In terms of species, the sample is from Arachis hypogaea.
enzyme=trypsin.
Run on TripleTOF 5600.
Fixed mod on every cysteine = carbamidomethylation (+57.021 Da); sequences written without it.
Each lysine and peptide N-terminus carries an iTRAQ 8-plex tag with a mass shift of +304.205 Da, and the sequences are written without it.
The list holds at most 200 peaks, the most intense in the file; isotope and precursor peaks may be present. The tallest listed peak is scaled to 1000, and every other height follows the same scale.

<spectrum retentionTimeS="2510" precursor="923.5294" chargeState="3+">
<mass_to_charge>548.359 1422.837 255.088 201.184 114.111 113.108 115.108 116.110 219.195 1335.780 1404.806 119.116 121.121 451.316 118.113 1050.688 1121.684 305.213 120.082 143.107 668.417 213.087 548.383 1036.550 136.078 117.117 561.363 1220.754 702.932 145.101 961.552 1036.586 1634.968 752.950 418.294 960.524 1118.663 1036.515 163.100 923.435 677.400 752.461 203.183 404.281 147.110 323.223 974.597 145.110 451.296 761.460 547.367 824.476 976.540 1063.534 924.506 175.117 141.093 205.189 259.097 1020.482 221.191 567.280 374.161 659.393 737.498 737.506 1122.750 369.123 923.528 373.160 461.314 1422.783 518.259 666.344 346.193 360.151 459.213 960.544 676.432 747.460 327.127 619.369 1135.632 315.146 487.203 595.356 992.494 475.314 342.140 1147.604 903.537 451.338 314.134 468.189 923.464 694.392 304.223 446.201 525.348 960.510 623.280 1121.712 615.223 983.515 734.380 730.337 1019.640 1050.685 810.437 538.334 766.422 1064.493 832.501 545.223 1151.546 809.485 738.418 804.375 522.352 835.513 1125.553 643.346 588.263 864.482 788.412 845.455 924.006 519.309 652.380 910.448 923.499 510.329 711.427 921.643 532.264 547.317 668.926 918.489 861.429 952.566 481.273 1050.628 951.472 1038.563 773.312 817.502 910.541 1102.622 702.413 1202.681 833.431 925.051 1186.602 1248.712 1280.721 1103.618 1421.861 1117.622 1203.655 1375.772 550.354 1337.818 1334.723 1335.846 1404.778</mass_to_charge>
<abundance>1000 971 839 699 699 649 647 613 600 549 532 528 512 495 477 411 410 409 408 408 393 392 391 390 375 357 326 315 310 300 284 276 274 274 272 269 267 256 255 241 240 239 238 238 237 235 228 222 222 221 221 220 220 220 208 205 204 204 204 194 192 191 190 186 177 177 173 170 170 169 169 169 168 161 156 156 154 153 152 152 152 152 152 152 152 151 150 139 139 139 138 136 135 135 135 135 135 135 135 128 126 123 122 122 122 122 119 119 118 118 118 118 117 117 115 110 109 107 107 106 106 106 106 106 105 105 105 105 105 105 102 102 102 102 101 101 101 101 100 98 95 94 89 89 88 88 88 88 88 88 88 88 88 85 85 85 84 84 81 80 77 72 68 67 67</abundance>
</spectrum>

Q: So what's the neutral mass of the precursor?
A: Result 2767.566 Da; calc: (m/z − 1.00728) × 3.

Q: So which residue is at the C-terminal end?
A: Lysine, symbol K.

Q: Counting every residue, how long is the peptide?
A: Residues: 17.

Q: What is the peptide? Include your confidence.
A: {"KLAEAVDSVIVPDFQPK": "90%"}

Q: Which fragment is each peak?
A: tag reporter 113.108, tag reporter 114.111, tag reporter 115.108, tag reporter 116.110, tag reporter 117.117, tag reporter 118.113, tag reporter 119.116, tag reporter 121.121, tag ion 305.213, y1 451.316, b3^2 461.314, b5^2 561.363, y3-NH3 659.393, b7^2 668.417, y3 676.432, b8-H2O^2 702.932, b1 737.506, b9-H2O^2 752.461, b9-NH3^2 752.950, b9^2 761.460, y11-NH3^2 766.422, b10-NH3^2 809.485, y12^2 824.476, b3 921.643, b4 1050.685, b15-NH3^2 1102.622, y7-NH3 1117.622, b5 1121.712, b8-H2O 1404.806, b8 1422.837, b10 1634.968